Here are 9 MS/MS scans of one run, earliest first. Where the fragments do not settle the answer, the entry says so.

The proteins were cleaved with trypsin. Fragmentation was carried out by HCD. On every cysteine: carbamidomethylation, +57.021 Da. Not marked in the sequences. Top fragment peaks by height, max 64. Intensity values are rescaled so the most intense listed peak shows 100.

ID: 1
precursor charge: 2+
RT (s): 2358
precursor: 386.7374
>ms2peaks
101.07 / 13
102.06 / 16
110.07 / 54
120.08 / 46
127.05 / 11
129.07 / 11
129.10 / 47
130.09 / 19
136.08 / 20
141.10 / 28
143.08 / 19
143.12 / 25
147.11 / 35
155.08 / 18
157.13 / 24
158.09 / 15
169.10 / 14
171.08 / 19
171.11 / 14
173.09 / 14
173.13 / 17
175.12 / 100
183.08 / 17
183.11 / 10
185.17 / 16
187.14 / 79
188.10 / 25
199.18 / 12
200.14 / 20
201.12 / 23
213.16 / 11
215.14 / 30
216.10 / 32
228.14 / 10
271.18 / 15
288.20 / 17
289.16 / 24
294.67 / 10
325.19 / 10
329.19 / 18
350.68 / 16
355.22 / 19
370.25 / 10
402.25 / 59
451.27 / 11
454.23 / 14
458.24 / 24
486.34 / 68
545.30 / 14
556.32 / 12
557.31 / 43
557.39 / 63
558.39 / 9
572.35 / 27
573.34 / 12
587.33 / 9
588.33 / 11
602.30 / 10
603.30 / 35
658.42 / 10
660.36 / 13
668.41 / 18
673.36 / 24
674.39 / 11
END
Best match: TVGLINR, probable, 90%
Molecular formula: C33H61N11O10 | Calculated monoisotopic mass: 771.4603 Da | Bonds covered: 4 of 6 | Peptide ends: one end was not made by the enzyme | Stretches of unproven order: T1-V2, G3-L4
Fragment matches: y1-NH3 (158.09), a2 (173.13), y1 (175.12), b2-H2O (183.11), b2 (201.12), y2 (289.16), y3 (402.25), y5 (572.35)

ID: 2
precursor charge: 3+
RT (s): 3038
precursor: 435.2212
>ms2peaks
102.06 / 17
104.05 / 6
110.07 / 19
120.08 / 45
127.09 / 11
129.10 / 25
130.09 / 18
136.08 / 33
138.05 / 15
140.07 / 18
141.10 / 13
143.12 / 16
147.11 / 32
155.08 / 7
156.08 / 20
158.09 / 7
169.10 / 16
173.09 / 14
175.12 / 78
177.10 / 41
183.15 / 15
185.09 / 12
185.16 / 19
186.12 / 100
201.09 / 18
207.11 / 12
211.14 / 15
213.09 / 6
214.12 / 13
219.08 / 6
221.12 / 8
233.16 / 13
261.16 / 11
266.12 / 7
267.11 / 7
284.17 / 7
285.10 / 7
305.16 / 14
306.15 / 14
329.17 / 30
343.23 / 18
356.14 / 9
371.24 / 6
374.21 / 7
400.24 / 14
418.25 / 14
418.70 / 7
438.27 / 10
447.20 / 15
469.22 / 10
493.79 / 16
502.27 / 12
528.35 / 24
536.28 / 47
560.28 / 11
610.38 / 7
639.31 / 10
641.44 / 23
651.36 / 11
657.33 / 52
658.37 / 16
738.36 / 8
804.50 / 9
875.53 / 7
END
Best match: HM[+15.9949]AIFENQGLK, outside chance, 35%
Fragment matches: Imm-E (102.06), Imm-M (104.05), Imm-H (110.07), Imm-F (120.08), y1-H2O (129.10), y1-NH3 (130.09), y1 (147.11), b2 (285.10), b3 (356.14), b4 (469.22)

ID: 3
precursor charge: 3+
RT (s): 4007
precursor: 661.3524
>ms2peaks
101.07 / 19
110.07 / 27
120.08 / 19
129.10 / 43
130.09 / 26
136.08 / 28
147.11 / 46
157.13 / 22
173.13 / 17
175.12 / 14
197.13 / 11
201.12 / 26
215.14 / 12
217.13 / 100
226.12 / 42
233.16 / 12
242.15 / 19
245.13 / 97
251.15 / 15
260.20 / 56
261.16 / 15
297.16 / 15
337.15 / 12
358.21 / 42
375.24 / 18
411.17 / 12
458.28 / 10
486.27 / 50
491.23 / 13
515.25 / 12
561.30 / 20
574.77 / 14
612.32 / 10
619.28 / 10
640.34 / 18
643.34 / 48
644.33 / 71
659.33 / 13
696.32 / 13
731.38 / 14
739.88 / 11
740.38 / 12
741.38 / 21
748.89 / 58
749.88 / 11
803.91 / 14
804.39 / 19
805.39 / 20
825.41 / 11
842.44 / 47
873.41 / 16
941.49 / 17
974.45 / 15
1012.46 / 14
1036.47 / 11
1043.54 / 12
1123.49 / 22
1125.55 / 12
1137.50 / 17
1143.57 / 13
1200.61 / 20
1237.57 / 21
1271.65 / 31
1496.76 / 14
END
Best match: PFLQPQAGTTVTTHQDIK, secure, 99%
Molecular formula: C88H140N24O28 | Calculated monoisotopic mass: 1981.0269 Da | Bonds covered: 12 of 17 | Stretches of unproven order: P1-F2, P5-Q6, G8-T10, Q15-D16
Fragment matches: Imm-Q (101.07), Imm-H (110.07), Imm-F (120.08), y1-H2O (129.10), y1-NH3 (130.09), y1 (147.11), int TV-CO (173.13), int TV (201.12), a2 (217.13), int QP (226.12), int FL-CO (233.16), int LQ (242.15), b2 (245.13), y2 (260.20), int FL (261.16), int PQA (297.16), b3 (358.21), a4 (458.28), b4 (486.27), y5 (640.34), b14-H2O^2+ (731.38), y14-H2O^2+ (739.88), b14^2+ (740.38), y6 (741.38), y14^2+ (748.89), y15-H2O^2+ (803.91), y15-NH3^2+ (804.39), y7-NH3 (825.41), y7 (842.44), y8 (941.49), y11 (1200.61), y12 (1271.65), y14 (1496.76)

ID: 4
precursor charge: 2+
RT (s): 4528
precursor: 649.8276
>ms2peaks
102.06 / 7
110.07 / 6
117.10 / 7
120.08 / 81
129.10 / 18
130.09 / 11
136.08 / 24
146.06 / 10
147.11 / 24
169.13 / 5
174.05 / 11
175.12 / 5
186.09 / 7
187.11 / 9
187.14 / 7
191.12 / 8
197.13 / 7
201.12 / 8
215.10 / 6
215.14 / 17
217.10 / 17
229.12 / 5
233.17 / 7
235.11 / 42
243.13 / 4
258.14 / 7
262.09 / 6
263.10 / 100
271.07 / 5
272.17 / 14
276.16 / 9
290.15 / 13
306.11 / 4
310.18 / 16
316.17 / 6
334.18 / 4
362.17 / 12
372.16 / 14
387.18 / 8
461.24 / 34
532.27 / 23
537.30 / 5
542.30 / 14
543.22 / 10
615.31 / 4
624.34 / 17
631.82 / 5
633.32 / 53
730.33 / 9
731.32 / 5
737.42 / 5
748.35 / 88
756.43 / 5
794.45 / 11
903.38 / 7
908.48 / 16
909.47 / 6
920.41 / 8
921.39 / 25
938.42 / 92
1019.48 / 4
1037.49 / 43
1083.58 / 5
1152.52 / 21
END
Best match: ELM[+15.9949]NGLSNLYK as its M+1 isotope, secure, 99%
Molecular formula: C56H92N14O19S | Calculated monoisotopic mass: 1296.6384 Da | Bonds covered: 8 of 10 | Stretches of unproven order: E1-L2, N8-L9
Fragment matches: a1 (102.06), y1-H2O (129.10), y1-NH3 (130.09), Imm-Y (136.08), y1 (147.11), a2 (215.14), b2 (243.13), int GLS (258.14), y2 (310.18), a3 (362.17), b3-H2O (372.16), y4 (537.30), b5-H2O (543.22), y5 (624.34), y6 (737.42), y7 (794.45), y8 (908.48)

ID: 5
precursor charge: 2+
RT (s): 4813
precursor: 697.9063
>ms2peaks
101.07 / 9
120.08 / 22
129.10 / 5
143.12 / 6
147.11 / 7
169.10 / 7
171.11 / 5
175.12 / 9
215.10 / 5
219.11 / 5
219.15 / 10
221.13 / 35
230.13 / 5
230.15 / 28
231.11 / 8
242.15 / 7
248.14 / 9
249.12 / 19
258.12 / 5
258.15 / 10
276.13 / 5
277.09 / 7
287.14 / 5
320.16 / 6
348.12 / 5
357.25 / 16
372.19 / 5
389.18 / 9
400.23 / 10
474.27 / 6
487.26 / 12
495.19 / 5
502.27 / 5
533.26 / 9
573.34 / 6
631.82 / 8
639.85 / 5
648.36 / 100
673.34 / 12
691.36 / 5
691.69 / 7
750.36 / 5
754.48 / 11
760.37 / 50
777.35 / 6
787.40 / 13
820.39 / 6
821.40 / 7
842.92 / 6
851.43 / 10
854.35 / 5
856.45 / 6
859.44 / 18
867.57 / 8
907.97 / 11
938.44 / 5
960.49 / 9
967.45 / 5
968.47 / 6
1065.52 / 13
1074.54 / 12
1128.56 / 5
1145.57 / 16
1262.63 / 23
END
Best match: AVNNEIGVIQPIK, favoured, 75%
Fragment matches: Imm-Q (101.07), y1-H2O (129.10), a2 (143.12), y1 (147.11), b2 (171.11), y3 (357.25), y7 (754.48), y8 (867.57)

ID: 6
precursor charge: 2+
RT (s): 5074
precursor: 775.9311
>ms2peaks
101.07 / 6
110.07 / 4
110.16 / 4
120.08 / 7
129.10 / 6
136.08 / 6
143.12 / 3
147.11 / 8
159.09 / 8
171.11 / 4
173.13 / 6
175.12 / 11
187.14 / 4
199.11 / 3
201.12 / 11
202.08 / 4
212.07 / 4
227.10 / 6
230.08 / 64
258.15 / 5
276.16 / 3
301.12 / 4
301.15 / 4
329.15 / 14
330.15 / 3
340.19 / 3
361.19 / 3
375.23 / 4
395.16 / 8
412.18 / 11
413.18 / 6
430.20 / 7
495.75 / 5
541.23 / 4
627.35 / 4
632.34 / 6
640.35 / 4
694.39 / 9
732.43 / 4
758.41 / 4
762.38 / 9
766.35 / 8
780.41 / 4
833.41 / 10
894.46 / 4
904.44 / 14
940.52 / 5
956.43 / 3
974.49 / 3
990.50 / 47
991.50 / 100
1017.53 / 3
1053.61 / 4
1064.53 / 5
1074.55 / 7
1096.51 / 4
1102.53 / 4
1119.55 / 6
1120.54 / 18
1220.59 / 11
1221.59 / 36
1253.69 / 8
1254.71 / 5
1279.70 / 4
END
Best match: TVAPELFVPEHAIK, favoured, 65%
Fragment matches: Imm-H (110.07), Imm-F (120.08), y1-H2O (129.10), y1 (147.11), a2 (173.13), b2 (201.12), y11^2+ (640.35), y6 (694.39), b7 (758.41), y8 (940.52), y9 (1053.61), y11 (1279.70)

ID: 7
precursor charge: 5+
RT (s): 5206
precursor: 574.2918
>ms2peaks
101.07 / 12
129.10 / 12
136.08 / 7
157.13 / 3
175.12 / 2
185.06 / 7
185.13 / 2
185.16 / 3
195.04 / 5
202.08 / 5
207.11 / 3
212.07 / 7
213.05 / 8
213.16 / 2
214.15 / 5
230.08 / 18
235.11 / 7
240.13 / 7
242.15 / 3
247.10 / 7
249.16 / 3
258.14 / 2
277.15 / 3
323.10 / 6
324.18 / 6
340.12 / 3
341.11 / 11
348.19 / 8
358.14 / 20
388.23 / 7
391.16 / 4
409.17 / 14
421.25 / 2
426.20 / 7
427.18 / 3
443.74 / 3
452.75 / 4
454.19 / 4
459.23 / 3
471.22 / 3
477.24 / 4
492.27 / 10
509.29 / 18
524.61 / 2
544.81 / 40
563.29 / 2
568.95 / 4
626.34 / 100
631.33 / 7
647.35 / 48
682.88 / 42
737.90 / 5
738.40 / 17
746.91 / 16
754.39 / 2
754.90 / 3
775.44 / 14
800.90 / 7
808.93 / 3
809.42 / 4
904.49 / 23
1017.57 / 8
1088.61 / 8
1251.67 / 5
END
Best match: VSPISYM[+15.9949]EIDPNGRCIILSSVEQNK as its M+2 isotope, outside chance, 25%
Fragment matches: Imm-Q (101.07), Imm-Y (136.08), y8-H2O^2+ (443.74), y8^2+ (452.75), y9^2+ (509.29), b6 (647.35), y8 (904.49), y9 (1017.57)

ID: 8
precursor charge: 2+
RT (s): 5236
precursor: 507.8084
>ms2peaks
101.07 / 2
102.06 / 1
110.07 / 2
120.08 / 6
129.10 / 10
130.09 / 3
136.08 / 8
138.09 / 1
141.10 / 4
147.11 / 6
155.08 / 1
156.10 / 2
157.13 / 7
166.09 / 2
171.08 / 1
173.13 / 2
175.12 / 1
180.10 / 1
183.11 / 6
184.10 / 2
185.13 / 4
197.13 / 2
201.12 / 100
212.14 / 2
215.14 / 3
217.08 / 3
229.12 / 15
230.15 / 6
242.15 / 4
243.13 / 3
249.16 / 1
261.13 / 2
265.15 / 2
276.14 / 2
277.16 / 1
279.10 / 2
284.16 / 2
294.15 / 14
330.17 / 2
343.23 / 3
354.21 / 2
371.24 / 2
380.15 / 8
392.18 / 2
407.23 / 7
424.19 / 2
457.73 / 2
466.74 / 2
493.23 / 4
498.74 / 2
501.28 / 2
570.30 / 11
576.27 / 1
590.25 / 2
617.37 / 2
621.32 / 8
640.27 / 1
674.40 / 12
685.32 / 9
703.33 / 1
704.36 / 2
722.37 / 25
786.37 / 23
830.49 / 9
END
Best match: ALGVGFVPVR, favoured, 80%
Fragment matches: Imm-F (120.08), a2 (157.13), y1 (175.12), b2 (185.13), b3 (242.15), y3-NH3 (354.21), y3 (371.24), y8-NH3^2+ (407.23), y5 (617.37), y6 (674.40), y8 (830.49)

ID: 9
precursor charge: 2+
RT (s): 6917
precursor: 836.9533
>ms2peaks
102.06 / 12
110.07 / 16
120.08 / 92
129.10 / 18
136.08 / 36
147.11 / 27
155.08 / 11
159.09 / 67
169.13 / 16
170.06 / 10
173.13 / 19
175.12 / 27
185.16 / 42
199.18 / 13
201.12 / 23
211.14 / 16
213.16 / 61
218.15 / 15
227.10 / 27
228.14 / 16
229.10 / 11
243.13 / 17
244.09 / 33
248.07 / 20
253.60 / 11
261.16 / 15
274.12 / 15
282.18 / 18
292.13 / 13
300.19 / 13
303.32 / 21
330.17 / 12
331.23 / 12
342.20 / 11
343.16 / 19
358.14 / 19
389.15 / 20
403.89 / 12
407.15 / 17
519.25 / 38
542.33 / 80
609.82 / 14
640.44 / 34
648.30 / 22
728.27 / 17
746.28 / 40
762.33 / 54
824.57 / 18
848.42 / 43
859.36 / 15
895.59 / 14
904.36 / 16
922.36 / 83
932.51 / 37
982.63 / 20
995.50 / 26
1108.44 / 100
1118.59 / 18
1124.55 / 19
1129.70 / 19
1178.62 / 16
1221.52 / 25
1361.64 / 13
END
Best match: GDSGPEFSAAIPVILAK as its M+1 isotope, probable, 95%
Molecular formula: C76H122N18O24 | Calculated monoisotopic mass: 1670.8879 Da | Bonds covered: 8 of 16 | Stretches of unproven order: G1-E6, A10-I11, P12-I14
Fragment matches: Imm-E (102.06), Imm-F (120.08), y1-H2O (129.10), y1 (147.11), y2-NH3 (201.12), y2 (218.15), y3 (331.23), y6 (640.44), y8 (824.57), y9 (895.59), y10 (982.63), y11 (1129.70)